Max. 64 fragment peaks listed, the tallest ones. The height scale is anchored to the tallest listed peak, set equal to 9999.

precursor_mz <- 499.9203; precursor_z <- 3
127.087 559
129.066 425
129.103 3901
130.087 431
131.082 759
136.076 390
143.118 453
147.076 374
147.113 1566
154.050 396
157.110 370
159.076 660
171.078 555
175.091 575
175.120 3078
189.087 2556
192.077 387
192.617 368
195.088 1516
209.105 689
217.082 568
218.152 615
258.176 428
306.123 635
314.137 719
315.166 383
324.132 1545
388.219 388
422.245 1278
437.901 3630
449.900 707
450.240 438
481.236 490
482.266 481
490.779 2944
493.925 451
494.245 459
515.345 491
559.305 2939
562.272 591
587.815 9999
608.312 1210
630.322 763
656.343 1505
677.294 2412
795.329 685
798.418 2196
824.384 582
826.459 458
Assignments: 175.120 (y1), 515.345 (y4), 258.176 (y4²⁺), 422.245 (y7²⁺), 490.779 (y8²⁺), 559.305 (y9²⁺), 587.815 (y10²⁺), 656.343 (y11²⁺), 437.901 (y11³⁺), 324.132 (b3), 157.110 (y1-H2O), 826.459 (y7-NH3), 482.266 (y8-NH3²⁺), 306.123 (b3-H2O), 159.076 (a2), 494.245 (prec-NH3³⁺), 195.088 (int HG), 209.105 (int AH)
Top candidate: DAHGHHAQEALRR
Assignment confidence: 99%
Mods: none
Chemical formula: C61H96N26O19
Backbone bonds with an ion: 7 of 12
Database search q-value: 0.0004
Observed mass: 1496.739 Da
Stretches of unproven order: D1-A2, A7-E9, A10-R12

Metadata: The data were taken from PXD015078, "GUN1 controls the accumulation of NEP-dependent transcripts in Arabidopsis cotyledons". The analysed material came from Arabidopsis thaliana. Recorded for this sample: strain: Col-0; genotype: wild type; material: seedlings (cotyledons); treatment: none (no lincomycin); time: 6 days after sowing; extract: soluble protein fraction. The proteins underwent trypsin digestion. Measured on Q Exactive.